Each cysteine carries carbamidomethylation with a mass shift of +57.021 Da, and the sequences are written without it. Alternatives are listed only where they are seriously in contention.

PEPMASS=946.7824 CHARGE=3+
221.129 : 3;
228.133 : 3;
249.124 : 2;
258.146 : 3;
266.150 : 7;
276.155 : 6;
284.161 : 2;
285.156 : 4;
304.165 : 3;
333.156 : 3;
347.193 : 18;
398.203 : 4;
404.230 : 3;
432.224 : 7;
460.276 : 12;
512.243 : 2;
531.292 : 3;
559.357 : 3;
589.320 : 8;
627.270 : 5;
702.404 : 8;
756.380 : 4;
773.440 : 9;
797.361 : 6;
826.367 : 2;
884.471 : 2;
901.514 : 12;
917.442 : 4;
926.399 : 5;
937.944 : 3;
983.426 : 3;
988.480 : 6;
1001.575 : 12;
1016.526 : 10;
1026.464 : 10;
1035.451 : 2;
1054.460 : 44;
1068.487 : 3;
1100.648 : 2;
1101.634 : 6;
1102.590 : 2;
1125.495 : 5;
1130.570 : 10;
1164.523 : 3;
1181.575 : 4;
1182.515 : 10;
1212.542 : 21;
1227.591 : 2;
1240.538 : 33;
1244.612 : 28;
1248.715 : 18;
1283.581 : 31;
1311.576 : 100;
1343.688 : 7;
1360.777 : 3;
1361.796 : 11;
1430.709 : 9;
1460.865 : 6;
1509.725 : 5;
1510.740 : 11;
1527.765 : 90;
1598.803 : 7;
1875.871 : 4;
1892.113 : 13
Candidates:
* FTYGRGDEGAWAPSVNNDQALEIAEK: near certain
Molecular formula: C124H184N34O43 | Bond coverage: 18 of 25 | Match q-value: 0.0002 | Protein match: Enolase (eno, A0A060HIS3) | Location: 193-218 | Taxon: Nitrososphaera viennensis | Observed mass: 2837.325 Da
Explained peaks: 1311.576 -> b12; 1527.765 -> y14; 1054.460 -> b10; 1240.538 -> b11; 1283.581 -> a12; 1244.612 -> y11; 1212.542 -> a11; 347.193 -> y3; 460.276 -> y4; 1510.740 -> y14-NH3; 1026.464 -> a10; 1130.570 -> y10; 1016.526 -> y9; 1430.709 -> y13; 773.440 -> y7; 589.320 -> y5; 702.404 -> y6; 1598.803 -> y15; 266.150 -> internal-PSV-H2O; 1343.688 -> y12; 276.155 -> y2; 797.361 -> b7; 627.270 -> internal-PSVNND; 926.399 -> b8; 398.203 -> internal-PSVN; 983.426 -> b9; 258.146 -> y2-H2O; 221.129 -> a2; 333.156 -> b6-NH3^2; 512.243 -> internal-PSVNN; 284.161 -> internal-PSV; 1227.591 -> y11-NH3; 884.471 -> y8-NH3; 249.124 -> b2

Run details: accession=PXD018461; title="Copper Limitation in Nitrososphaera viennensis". The sample was taken from Nitrososphaera viennensis EN76. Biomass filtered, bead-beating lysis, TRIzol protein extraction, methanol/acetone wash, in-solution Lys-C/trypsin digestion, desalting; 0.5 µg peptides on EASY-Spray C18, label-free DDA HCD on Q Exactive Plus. Experimental condition: strain: EN76; material: cells; treatment: copper limitation (TETA chelator); time: 13 days; extract: TRIzol protein extract. The proteins had been digested by trypsin. Data acquired on Q Exactive Plus. Charge deconvolution was applied to those fragments whose charge was readable.